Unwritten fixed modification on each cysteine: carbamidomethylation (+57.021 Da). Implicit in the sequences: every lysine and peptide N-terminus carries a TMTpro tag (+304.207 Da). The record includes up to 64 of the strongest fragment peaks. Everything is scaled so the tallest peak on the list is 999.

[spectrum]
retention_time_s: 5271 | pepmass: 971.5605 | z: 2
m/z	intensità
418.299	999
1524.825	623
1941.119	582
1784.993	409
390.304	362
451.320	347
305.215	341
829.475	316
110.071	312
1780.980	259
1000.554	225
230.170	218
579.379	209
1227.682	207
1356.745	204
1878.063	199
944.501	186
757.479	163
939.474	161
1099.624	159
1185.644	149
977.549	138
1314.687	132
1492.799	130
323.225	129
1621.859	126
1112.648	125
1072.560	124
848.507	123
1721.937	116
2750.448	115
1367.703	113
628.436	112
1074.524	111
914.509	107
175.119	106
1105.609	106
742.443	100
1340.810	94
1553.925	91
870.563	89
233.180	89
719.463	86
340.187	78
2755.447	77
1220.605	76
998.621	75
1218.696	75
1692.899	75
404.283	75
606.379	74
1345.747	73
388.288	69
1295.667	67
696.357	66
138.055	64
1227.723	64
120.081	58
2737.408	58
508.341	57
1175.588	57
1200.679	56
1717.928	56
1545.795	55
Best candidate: LPIELQDSYQK, 0.99
Molecular formula: C76[13C]14H146N16[15N]4O26
Share of listed intensity explained: 43%
Bonds covered: 9 of 10
Source protein: Pyridoxal phosphate phosphatase PHOSPHO2 (Phospho2, Q66HC4)
Fragment matches:
- whole tag, 305.22
- internal PIE, 340.19
- a1, 390.30
- b1, 418.30
- y1, 451.32
- y2, 579.38
- b3, 628.44
- internal PIELQD, 696.36
- y3, 742.44
- b4, 757.48
- y4, 829.48
- b5, 870.56
- y5, 944.50
- b6, 998.62
- y6, 1072.56
- y7, 1185.64
- b8, 1200.68
- y8, 1314.69
- y10, 1524.83
Probably co-isolated: VTTLEEQLAGAHQQVSALQQGAGIR (3+, m/z 970.53): y1 175.12, b3 606.38, b4 719.46, b5 848.51, b6 977.55, y10 1000.55, y11 1099.62, b7 1105.61, b8 1218.70, y12 1227.68, y14 1492.80

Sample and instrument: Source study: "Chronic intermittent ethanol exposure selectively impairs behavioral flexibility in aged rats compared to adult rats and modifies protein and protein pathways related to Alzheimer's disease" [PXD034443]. The material is from Rattus norvegicus. The sample: material: hippocampus; time: young adult (8 weeks old at start); tmt mix: ethanol gavage and water gavage rats; fraction: 6. Proteolytic enzyme: trypsin. The instrument in this experiment was Q Exactive HF.